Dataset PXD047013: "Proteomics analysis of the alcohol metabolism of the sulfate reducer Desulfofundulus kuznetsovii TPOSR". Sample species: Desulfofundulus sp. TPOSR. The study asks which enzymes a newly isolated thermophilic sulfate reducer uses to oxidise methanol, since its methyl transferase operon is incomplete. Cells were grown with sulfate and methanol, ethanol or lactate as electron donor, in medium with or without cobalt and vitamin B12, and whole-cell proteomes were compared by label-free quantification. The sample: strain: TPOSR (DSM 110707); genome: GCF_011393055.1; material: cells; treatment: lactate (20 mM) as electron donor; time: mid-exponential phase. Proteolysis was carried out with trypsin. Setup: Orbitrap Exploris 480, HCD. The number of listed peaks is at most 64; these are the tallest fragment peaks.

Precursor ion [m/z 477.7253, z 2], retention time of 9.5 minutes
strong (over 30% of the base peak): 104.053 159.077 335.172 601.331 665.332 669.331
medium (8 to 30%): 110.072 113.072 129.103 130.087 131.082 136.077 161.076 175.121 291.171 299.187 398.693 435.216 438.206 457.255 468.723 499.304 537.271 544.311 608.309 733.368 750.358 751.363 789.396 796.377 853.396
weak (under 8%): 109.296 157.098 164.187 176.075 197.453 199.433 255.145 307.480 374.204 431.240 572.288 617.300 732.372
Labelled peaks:
104.053  Imm-M
129.103  y1-H2O
130.087  y1-NH3
131.082  a2
159.077  b2
291.171  y3
374.204  y4-CH4SO
398.693  y8^2
438.206  y4
468.723  prec-H2O^2
537.271  y5
544.311  y6-CH4SO
601.331  y7-CH4SO
608.309  y6
665.332  y7
732.372  y8-CH4SO
789.396  y9-CH4SO
796.377  y8
853.396  y9
Ranked matches: {"TGMGAVM[Oxidation]GSK": "secure"}
Mods: oxidation on M7; Elemental formula: C37H67N11O14S2; Monoisotopic mass: 953.4310 Da; Error: +5.2 ppm; Share of listed intensity explained: 63%; Bonds covered: 7 of 9; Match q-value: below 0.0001; Residues whose order the peaks leave open: G8-K10